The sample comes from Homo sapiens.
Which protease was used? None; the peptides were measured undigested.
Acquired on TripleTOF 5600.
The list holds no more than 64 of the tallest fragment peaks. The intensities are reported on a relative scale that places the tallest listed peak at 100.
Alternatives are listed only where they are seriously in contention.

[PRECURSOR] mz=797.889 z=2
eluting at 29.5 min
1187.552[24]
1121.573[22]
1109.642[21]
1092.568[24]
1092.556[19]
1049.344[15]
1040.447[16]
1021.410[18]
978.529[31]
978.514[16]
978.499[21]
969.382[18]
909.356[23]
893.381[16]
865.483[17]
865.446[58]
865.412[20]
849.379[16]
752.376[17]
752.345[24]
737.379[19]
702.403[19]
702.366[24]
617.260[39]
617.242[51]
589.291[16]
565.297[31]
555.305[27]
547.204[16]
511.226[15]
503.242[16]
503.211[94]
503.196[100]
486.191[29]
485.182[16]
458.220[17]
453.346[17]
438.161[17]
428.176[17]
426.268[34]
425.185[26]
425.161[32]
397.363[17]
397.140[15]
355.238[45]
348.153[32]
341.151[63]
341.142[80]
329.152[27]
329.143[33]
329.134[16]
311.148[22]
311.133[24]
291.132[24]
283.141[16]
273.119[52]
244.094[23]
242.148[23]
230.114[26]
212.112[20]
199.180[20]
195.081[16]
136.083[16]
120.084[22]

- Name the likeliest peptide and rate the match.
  {"IIQAEFYLNPDQSG": "secure"}

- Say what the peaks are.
  199.180  a(2)
273.119  y(3)-H2O
291.132  y(3)
311.133  int QAE-H2O
329.143  int QAE
348.153  int AEF
355.238  b(3)
426.268  b(4)
428.176  int PDQS
486.191  y(5)-NH3
503.211  y(5)
555.305  b(5)
617.260  y(6)
865.446  b(7)
978.529  b(8)
1092.568  b(9)

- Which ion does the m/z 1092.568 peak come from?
  The peak at m/z 1092.568 is the ion b(9), which here means the first 9 residues (IIQAEFYLN), charge 1+.